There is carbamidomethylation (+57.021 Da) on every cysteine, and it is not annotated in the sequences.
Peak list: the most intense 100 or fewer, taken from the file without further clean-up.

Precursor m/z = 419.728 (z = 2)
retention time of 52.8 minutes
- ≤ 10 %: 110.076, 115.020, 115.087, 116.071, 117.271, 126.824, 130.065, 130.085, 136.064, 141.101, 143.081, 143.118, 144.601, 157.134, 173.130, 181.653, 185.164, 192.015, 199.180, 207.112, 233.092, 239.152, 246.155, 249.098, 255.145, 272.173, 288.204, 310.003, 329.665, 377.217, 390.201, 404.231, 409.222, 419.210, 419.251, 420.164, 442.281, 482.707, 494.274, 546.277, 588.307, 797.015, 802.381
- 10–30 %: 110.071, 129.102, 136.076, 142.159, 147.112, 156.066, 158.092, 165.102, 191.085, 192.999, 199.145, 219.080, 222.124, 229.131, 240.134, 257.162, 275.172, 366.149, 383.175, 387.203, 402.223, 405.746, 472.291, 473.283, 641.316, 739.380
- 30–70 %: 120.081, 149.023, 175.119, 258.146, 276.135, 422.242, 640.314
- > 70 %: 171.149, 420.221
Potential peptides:
1. VVSMFQK, probability 0.98
Molecular formula: C38H63N9O10S; Monoisotopic mass: 837.4419 Da; Explained intensity: 35%; Source protein: Uncharacterized protein Rv2000 (Rv2000, P9WLN7); Taxon: Mycobacterium tuberculosis; Precursor neutral mass: 837.441 Da; Residues whose order the peaks leave open: S3-M4
Matched peaks:
147.112 y1 +K
275.172 y2 +Q
422.242 y3 +F
640.314 y5 +SM
739.380 y6 +V
199.145 b2 +VV
129.102 y1-H2O
130.085 y1-NH3
257.162 y2-H2O
258.146 y2-NH3
404.231 y3-H2O
546.277 b5-H2O
171.149 a2
366.149 internal-SMF
120.081 imm. F
641.316 y5 isotope

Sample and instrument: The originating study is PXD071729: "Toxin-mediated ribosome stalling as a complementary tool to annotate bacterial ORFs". The sample under study is from Mycobacterium tuberculosis H37Rv. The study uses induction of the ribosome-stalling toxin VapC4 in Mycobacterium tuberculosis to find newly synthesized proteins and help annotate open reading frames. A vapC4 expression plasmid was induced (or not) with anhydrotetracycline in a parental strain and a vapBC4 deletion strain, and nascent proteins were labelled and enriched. The digesting enzyme was trypsin. The instrument in this experiment was Orbitrap Eclipse.